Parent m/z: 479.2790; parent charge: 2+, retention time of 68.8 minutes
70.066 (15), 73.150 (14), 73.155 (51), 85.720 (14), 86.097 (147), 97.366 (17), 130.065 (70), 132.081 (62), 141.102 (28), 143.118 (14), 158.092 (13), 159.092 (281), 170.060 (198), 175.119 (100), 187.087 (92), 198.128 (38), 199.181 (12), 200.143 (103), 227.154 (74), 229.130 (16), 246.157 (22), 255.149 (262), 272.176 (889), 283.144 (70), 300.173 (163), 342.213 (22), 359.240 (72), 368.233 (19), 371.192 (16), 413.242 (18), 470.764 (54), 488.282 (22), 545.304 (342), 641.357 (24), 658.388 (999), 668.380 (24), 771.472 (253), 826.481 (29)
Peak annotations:
658.388 → y6
272.176 → a2
545.304 → y5
159.092 → imm(W)
771.472 → y7
300.173 → b2
86.097 → imm(L/I)
175.119 → y1
359.240 → y3
470.764 → p-NH3 2+
641.357 → y6-NH3
342.213 → y3-NH3
488.282 → y4
246.157 → y2
413.242 → internal IIGE
229.130 → y2-NH3
371.192 → internal GELA
158.092 → y1-NH3
Suggested sequence: WIIGELAR (99%)
PTMs: none
Chemical formula: C45H72N12O11
Calculated monoisotopic mass: 956.5444 Da
Precursor mass error: -0.9 ppm
Explained intensity: 74%
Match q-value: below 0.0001
From protein: Valine--tRNA ligase (valS, A1B4H8)
Location: 765-772
Residues whose order the peaks leave open: none

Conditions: The sample was sourced from Paracoccus denitrificans SD1. Sample details: material: cells. The proteins were cleaved with trypsin. Run on Orbitrap Exploris 480, fragmented with HCD.